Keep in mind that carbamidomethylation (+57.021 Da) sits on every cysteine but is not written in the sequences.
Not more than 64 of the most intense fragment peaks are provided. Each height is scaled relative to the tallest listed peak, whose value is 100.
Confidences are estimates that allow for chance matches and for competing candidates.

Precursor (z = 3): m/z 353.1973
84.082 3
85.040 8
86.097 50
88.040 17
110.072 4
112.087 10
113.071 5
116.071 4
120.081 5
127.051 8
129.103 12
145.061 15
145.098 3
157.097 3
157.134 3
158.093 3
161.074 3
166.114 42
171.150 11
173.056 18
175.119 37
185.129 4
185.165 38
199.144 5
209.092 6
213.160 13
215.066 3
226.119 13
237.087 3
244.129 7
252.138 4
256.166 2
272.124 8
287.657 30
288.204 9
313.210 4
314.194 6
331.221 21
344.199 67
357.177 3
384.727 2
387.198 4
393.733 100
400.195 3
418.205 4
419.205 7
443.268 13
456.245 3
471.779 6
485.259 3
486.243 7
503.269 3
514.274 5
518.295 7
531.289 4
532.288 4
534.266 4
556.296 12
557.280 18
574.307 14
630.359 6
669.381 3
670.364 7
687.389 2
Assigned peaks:
m/z 86.10: L/I immonium
m/z 88.04: a1
m/z 112.09: R-17 immonium
m/z 129.10: int(GV-28)
m/z 145.06: a2
m/z 157.10: int(GV)
m/z 157.13: int(IA-28)
m/z 158.09: y1-17
m/z 166.11: y2^2+
m/z 171.15: int(VV-28)
m/z 173.06: b2
m/z 175.12: y1
m/z 185.13: int(IA)
m/z 185.17: int(VI-28)
m/z 199.14: int(VV)
m/z 213.16: int(VI)
m/z 244.13: a3
m/z 252.14: y4^2+
m/z 256.17: int(GVV)
m/z 272.12: b3
m/z 287.66: y5^2+
m/z 313.21: y2-18
m/z 314.19: y2-17
m/z 331.22: y2
m/z 344.20: y6^2+
m/z 357.18: int(IAGD)
m/z 384.73: y7-18^2+
m/z 393.73: y7^2+
m/z 400.20: int(AGDR)
m/z 443.27: y8^2+
m/z 471.78: y9^2+
m/z 485.26: y4-18
m/z 486.24: y4-17
m/z 503.27: y4
m/z 556.30: y5-18
m/z 557.28: y5-17
m/z 574.31: y5
m/z 669.38: y6-18
m/z 670.36: y6-17
m/z 687.39: y6
Match: DGVVIAGDRR 99%
Elemental formula: C43H76N16O15 | Monoisotopic mass: 1056.5676 Da | Error: +2.3 ppm | Share of listed intensity explained: 83% | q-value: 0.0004 | Precursor neutral mass: 1056.570 Da | Residues the ladder does not order: G7-D8

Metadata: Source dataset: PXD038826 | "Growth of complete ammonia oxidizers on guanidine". organism=Candidatus Nitrospira inopinata. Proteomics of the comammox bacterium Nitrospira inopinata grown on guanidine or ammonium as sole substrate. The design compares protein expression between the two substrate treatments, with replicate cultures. The protein sample was treated with trypsin for digestion. The measurements used Q Exactive HF as the mass spectrometer and HCD for fragmentation.